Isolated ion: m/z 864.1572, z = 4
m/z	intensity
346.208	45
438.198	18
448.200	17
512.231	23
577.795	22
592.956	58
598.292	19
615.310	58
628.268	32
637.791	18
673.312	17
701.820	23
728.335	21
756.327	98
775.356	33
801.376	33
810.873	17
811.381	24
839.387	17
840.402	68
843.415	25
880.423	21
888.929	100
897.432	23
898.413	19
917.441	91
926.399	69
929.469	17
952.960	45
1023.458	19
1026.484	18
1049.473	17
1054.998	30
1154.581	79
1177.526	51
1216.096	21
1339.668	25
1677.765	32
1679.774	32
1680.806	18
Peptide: GAP[Oxidation]GDRGEP[Oxidation]GPPGPAGFAGPPGADGQPGAKGEPGDAGAK (very low)
Measured neutral mass: 3452.600 Da
Ions assigned: 346.208: y_4; 615.310: y_7 +PGD; 801.376: y_9 +GE; 929.469: y_10 +K; 1154.581: y_13 +PGA; 577.795: y_13(2+); 1339.668: y_15 +GQ; 840.402: y_19(2+); 888.929: y_20(2+) +P; 592.956: y_20(3+); 917.441: y_21(2+) +G; 952.960: y_22(2+) +A; 1026.484: y_23(2+) +F; 1054.998: y_24(2+) +G; 1216.096: y_28(2+); 843.415: y_29(3+) +P; 756.327: b_8; 926.399: b_10 +P[Oxidation]G; 1023.458: b_11 +P; 512.231: b_11(2+); 1177.526: b_13 +PG; 637.791: b_14(2+) +P; 673.312: b_15(2+) +A; 701.820: b_16(2+) +G; 775.356: b_17(2+) +F; 810.873: b_18(2+) +A; 1677.765: b_19 +G; 839.387: b_19(2+); 598.292: y_7-NH3; 880.423: y_20-NH3(2+); 1049.473: b_24-NH3(2+); 728.335: a_8; 438.198: internal PPGAD; 628.268: internal P[Oxidation]GDRGE; 811.381: b_18(2+)+i

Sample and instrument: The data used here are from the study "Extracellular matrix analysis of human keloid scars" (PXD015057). In terms of species, the sample is from Homo sapiens. Recorded for this sample: material: dermis (de-epithelialized skin); extract: 4 M guanidine hydrochloride (integral ECM fraction). enzyme=trypsin. These spectra were measured on Q Exactive.